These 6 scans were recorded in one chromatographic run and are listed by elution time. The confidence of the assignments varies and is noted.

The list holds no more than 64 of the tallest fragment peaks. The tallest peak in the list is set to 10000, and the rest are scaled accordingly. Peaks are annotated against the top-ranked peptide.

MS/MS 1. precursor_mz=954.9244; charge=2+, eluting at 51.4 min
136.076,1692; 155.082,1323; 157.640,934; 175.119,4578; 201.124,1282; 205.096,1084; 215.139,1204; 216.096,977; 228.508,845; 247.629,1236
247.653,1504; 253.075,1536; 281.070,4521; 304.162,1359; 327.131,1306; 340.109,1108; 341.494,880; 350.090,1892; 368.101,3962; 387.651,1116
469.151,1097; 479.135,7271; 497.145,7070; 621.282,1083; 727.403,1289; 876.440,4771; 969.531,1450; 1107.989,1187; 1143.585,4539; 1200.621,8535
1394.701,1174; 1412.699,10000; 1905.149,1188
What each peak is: 155.082 -> internal GP, 175.119 -> y1, 215.139 -> internal LT, 253.075 -> a2, 281.070 -> b2, 304.162 -> y2, 327.131 -> internal DGPG, 340.109 -> a3, 350.090 -> b3-H2O, 368.101 -> b3, 469.151 -> a4, 479.135 -> b4-H2O, 497.145 -> b4, 621.282 -> y5, 876.440 -> y8, 1200.621 -> y12, 1394.701 -> y14-H2O, 1412.699 -> y14
ID: C[+39.9949]HSEPDGPGIAALTSEER (fair, 75%)

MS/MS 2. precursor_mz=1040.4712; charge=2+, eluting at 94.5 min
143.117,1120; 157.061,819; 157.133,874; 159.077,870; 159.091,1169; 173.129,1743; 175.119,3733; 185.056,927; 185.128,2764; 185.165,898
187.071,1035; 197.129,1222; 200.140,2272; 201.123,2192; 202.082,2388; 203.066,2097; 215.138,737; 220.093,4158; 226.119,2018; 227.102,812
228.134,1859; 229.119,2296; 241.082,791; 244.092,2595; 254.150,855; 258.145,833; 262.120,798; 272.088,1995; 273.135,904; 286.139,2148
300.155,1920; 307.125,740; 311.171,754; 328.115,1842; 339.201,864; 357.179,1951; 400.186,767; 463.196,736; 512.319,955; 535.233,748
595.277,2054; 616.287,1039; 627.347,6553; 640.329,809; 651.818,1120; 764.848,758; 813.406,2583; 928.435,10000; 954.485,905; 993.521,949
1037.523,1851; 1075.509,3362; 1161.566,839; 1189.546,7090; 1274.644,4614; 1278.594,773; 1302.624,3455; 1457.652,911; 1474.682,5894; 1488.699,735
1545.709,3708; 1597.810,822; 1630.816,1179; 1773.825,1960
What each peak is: 157.133 -> internal AL-CO, 159.077 -> internal GE-CO, 185.128 -> internal AL, 187.071 -> internal GE, 200.140 -> internal NL-CO, 201.123 -> internal LD-CO, 202.082 -> y2-H2O, 203.066 -> y2-NH3, 220.093 -> y2, 228.134 -> internal NL, 229.119 -> internal LD, 244.092 -> internal GDA, 262.120 -> internal FN, 286.139 -> internal LGD, 300.155 -> internal DAL, 307.125 -> y3, 357.179 -> internal LGDA, 512.319 -> b4, 535.233 -> y5, 595.277 -> b10++, 627.347 -> b5, 651.818 -> b11++, 764.848 -> b14-NH3++, 813.406 -> b7, 928.435 -> b8, 1075.509 -> b9, 1189.546 -> b10, 1274.644 -> a11, 1302.624 -> b11, 1457.652 -> b13-NH3, 1474.682 -> b13, 1545.709 -> b14, 1773.825 -> b16
ID: RLLEDGEDFNLGDALDSSN (firm, 99%)
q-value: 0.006

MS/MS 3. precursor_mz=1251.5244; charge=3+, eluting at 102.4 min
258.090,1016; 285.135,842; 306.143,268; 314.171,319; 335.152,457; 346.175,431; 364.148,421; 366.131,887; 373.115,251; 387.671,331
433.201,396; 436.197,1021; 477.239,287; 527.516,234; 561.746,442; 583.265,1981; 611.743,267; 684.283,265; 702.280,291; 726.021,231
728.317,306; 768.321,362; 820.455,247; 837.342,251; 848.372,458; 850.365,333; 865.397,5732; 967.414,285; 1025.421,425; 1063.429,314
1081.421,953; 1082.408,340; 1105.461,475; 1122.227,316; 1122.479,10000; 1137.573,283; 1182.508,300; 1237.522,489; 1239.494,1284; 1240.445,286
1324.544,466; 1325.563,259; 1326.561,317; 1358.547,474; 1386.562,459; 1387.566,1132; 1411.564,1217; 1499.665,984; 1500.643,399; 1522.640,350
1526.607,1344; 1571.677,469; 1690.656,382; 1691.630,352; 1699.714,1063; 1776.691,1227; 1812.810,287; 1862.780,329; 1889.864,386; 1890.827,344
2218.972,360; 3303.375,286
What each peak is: 258.090 -> internal PC[+57.0215], 285.135 -> b2, 306.143 -> internal TGF, 314.171 -> internal LAE, 335.152 -> y2, 364.148 -> internal AEY, 366.131 -> internal SYD, 373.115 -> internal DPC[+57.0215], 433.201 -> y7++, 436.197 -> y3, 561.746 -> y9++, 583.265 -> y4, 611.743 -> b11-NH3++, 684.283 -> b6-H2O, 702.280 -> b6, 848.372 -> y7-NH3, 850.365 -> b15++, 865.397 -> y7, 1025.421 -> y8, 1063.429 -> b9-H2O, 1081.421 -> b9, 1105.461 -> y9-NH3, 1122.479 -> y9, 1237.522 -> y10, 1239.494 -> b11, 1324.544 -> y11, 1386.562 -> b12, 1387.566 -> b12 isotope, 1411.564 -> y12, 1499.665 -> b13, 1526.607 -> y13, 1699.714 -> b15, 1776.691 -> y15, 1862.780 -> b16
ID: FHSDQSYTDTGFLAEYLSYDSSDPC[+57.0215]PGQFTC[+57.0215]R isolated at M+1 (firm, 99%)
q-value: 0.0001

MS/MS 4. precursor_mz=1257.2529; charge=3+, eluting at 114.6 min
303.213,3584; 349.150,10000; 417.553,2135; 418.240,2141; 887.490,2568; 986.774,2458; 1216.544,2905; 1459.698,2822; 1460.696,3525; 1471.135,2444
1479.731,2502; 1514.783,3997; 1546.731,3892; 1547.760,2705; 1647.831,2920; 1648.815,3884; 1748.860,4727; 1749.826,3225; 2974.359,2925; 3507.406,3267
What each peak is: 303.213 -> y2, 349.150 -> b3, 418.240 -> y3, 1459.698 -> y13, 1460.696 -> y13 isotope, 1546.731 -> y14, 1647.831 -> y15, 1748.860 -> y16
ID: GQYLQLQELEC[+57.0215]DWEEVTTSGPC[+57.0215]GEESVLLDRK isolated at M+1 (tentative, 60%)

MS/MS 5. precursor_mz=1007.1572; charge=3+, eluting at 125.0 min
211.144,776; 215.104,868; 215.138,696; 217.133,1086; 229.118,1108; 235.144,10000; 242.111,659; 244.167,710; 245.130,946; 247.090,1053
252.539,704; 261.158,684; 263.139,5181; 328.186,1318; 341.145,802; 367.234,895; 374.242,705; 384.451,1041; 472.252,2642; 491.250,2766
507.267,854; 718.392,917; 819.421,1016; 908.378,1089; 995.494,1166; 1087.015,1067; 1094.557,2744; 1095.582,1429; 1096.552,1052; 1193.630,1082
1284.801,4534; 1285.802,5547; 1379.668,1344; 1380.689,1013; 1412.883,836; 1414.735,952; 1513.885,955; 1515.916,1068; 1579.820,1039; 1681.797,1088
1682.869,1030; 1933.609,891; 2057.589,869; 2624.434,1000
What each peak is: 215.104 -> internal DV, 229.118 -> internal ID, 235.144 -> a2, 245.130 -> b2-H2O, 263.139 -> b2, 328.186 -> internal VID, 472.252 -> y4, 491.250 -> b4, 718.392 -> y6, 995.494 -> y8, 1094.557 -> y9, 1193.630 -> y10, 1579.820 -> y14
ID: YVIDVEQPFSC[+57.0215]TSLDAVVNYFVSHTK isolated at M+1 (good, 90%)
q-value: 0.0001

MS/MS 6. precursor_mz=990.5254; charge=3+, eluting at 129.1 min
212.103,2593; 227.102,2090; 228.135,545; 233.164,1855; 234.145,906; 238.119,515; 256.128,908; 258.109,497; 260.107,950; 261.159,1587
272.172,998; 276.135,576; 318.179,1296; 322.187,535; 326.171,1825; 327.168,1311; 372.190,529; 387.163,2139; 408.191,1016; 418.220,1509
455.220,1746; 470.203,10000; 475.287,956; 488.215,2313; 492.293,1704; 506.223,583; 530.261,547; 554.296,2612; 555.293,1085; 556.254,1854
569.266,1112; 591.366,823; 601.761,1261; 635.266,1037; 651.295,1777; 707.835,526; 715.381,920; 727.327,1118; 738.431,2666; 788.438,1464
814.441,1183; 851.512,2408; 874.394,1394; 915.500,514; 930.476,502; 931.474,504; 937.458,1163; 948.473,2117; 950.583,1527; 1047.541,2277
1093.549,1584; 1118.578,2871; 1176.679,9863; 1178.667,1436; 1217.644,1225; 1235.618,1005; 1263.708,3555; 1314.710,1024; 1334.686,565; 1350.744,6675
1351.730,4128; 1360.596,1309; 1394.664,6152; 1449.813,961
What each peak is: 233.164 -> a2, 238.119 -> internal PSA-H2O, 256.128 -> internal PSA, 261.159 -> b2, 318.179 -> internal FVA, 322.187 -> y2, 326.171 -> internal PEV, 327.168 -> internal PSAA, 492.293 -> y4, 506.223 -> internal TFQE, 554.296 -> internal PSAAQV, 591.366 -> y5, 715.381 -> b7, 738.431 -> y6, 814.441 -> b8, 851.512 -> y7, 915.500 -> b9, 950.583 -> y8, 1118.578 -> y20-H2O++, 1176.679 -> y10, 1263.708 -> y11, 1350.744 -> y12, 1449.813 -> y13
ID: LFPSAAQVTFQEEAVSSPEVIFVAVFR isolated at M+1 (firm, 98%)
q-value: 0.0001

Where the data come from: The biological material was derived from Homo sapiens. The study examines how stable lentiviral overexpression of HDAC5 changes the proteome of four urothelial carcinoma cell lines (RT112, VM-Cub-1, SW1710, UM-UC-3), each compared with its vector-only control. A benign immortalized urothelial cell line (HBLAK) with vector only was included as a non-cancerous reference. The sample: strain: RT-112; material: cultured cells; genotype: HDAC5 overexpression (lentiviral); health: urothelial carcinoma; medium: DMEM GlutaMAX with 10% fetal calf serum. Proteolysis: trypsin. Spectra were acquired by HCD fragmentation; the instrument was Q Exactive.